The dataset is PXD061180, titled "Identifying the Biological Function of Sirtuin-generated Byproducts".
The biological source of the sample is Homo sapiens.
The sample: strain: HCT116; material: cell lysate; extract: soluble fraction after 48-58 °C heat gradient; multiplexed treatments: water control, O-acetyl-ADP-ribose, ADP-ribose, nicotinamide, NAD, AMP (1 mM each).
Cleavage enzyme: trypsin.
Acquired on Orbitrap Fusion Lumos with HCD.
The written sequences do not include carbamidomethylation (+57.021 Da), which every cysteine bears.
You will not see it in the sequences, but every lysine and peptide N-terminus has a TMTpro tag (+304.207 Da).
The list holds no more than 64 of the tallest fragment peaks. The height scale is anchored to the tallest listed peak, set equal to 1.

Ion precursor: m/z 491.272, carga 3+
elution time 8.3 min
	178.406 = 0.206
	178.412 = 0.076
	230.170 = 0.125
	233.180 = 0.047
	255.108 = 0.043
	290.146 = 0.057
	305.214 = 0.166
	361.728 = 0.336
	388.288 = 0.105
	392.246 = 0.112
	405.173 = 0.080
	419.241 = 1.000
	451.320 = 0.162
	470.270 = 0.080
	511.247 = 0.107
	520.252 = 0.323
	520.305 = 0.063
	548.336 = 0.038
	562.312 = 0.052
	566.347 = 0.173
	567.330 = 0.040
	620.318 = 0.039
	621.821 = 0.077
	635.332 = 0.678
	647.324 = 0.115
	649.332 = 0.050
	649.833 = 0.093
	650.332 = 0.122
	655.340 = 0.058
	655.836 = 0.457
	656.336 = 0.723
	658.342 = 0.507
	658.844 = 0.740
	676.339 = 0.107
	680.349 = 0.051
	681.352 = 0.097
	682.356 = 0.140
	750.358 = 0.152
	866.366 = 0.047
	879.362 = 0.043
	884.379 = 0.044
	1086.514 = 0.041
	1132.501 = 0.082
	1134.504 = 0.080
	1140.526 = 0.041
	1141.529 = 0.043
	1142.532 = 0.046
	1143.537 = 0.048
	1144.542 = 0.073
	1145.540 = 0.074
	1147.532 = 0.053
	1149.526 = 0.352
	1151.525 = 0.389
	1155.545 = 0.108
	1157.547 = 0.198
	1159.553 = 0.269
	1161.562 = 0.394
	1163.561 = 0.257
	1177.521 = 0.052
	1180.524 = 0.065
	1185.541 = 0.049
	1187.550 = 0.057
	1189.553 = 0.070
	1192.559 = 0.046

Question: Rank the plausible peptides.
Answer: SQDDRDK
Posterior probability: 99%

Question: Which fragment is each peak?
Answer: 305.214 = tag ion | 361.728 = y3²⁺ | 392.246 = b1 | 419.241 = y4²⁺ | 451.320 = y1 | 511.247 = b6²⁺ | 520.305 = b2 | 548.336 = y2-H2O | 566.347 = y2 | 635.332 = b3 | 750.358 = b4

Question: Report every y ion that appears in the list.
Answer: y1, y2, y3 and y4.

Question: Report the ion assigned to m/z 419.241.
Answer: At m/z 419.241: y4²⁺, corresponding to the last 4 residues (DRDK), charge 2+.

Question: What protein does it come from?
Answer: Sodium/potassium-transporting ATPase subunit beta-3 (ATP1B3, P54709), residues 260 to 266.